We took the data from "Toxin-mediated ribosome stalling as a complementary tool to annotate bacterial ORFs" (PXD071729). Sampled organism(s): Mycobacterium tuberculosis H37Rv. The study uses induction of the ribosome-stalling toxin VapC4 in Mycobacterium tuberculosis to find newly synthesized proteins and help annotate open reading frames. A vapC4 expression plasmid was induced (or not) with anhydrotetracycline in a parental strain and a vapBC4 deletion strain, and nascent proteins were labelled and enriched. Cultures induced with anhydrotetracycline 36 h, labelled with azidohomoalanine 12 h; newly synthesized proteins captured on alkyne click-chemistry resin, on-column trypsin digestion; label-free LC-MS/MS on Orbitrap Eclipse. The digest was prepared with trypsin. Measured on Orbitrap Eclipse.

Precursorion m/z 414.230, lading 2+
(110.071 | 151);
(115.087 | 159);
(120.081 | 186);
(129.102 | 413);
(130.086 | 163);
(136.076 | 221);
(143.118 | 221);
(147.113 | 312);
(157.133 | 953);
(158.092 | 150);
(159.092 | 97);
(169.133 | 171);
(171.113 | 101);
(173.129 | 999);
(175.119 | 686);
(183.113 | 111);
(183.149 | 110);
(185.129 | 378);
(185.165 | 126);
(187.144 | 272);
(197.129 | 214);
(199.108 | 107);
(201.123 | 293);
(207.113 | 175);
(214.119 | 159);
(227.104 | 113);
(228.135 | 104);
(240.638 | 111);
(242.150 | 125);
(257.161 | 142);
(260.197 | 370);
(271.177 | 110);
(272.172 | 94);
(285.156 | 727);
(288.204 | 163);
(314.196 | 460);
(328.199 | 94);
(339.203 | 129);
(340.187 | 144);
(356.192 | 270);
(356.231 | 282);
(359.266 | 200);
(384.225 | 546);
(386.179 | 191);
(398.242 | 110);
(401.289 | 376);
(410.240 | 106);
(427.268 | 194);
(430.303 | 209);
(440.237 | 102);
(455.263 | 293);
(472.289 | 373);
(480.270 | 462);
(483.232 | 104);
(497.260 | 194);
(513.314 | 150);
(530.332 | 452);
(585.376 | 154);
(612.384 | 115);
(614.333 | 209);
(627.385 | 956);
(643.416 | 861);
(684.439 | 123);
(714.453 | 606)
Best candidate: YALPHAR (confidence 75%)
Precursor neutral mass: 826.445 Da
Peak labels:
175.119,y1
480.270,y4
240.638,y4^2
158.092,y1-NH3
207.113,a2
110.071,imm(H)
136.076,imm(Y)